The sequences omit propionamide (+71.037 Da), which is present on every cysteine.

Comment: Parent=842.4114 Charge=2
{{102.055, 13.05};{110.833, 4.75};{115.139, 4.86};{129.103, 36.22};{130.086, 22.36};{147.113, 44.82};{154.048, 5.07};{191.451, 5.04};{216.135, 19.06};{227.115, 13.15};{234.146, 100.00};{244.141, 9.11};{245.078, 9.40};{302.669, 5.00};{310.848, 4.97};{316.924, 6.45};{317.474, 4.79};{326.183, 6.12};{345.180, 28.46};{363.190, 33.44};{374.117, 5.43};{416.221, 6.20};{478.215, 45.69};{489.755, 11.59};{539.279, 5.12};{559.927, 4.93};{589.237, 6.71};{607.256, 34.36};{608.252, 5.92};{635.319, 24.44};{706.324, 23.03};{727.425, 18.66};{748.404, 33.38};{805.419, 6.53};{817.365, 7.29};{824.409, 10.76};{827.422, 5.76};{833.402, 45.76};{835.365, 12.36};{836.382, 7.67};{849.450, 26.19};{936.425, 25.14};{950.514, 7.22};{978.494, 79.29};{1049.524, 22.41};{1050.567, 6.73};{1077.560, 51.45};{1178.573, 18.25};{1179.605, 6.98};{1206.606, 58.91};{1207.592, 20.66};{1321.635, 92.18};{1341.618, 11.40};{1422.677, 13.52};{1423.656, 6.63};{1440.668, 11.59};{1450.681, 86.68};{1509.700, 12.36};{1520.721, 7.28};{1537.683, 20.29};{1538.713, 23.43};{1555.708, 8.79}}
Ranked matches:
#1 SRIYEISEVEDESK | 98%
Theoretical neutral mass: 1682.7999 Da
Precursor error: +4.9 ppm
Cleavages seen: 8 of 13
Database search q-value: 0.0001
Protein match: Heterodisulfide reductase subunit A (SAMN02745219_00967, A0A1M6DM15)
Residues: 309-322
Precursor neutral mass: 1682.808 Da
Order not fixed by the main ion series: S1-R2, I3-S7
Fragment matches:
{{102.055, 13.05} "imm E";{110.833, 4.75} "?";{115.139, 4.86} "?";{129.103, 36.22} "y1-H2O+";{130.086, 22.36} "y1-NH3+";{147.113, 44.82} "y1+";{154.048, 5.07} "?";{191.451, 5.04} "?";{216.135, 19.06} "y2-H2O+";{227.115, 13.15} "b2-NH3+";{234.146, 100.00} "y2+";{244.141, 9.11} "b2+";{245.078, 9.40} "internal ED";{302.669, 5.00} "?";{310.848, 4.97} "?";{316.924, 6.45} "?";{317.474, 4.79} "?";{326.183, 6.12} "?";{345.180, 28.46} "y3-H2O+";{363.190, 33.44} "y3+";{374.117, 5.43} "internal EDE";{416.221, 6.20} "b7-H2O++";{478.215, 45.69} "y4+";{489.755, 11.59} "b8++";{539.279, 5.12} "b9++";{559.927, 4.93} "?";{589.237, 6.71} "y5-H2O+";{607.256, 34.36} "y5+";{608.252, 5.92} "?";{635.319, 24.44} "?";{706.324, 23.03} "y6+";{727.425, 18.66} "?";{748.404, 33.38} "?";{805.419, 6.53} "?";{817.365, 7.29} "y7-H2O+";{824.409, 10.76} "?";{827.422, 5.76} "?";{833.402, 45.76} "parent-H2O++";{835.365, 12.36} "y7+";{836.382, 7.67} "?";{849.450, 26.19} "b7+";{936.425, 25.14} "?";{950.514, 7.22} "?";{978.494, 79.29} "b8+";{1049.524, 22.41} "?";{1050.567, 6.73} "?";{1077.560, 51.45} "b9+";{1178.573, 18.25} "?";{1179.605, 6.98} "?";{1206.606, 58.91} "b10+";{1207.592, 20.66} "?";{1321.635, 92.18} "b11+";{1341.618, 11.40} "?";{1422.677, 13.52} "y12-H2O+";{1423.656, 6.63} "y12-NH3+";{1440.668, 11.59} "y12+";{1450.681, 86.68} "b12+";{1509.700, 12.36} "?";{1520.721, 7.28} "?";{1537.683, 20.29} "b13+";{1538.713, 23.43} "?";{1555.708, 8.79} "?"}

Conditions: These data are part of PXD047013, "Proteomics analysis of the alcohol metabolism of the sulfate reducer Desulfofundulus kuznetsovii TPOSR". Sample: Desulfofundulus sp. TPOSR. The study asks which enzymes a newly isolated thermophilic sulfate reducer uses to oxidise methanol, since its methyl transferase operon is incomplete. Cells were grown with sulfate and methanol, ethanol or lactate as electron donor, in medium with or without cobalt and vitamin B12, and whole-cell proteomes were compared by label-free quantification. Recorded for this sample: strain: TPOSR (DSM 110707); genome: GCF_011393055.1; material: cells; treatment: lactate (20 mM) as electron donor; time: mid-exponential phase. For digestion, trypsin was used. The mass spectrometer used was Orbitrap Exploris 480, with HCD as the fragmentation method.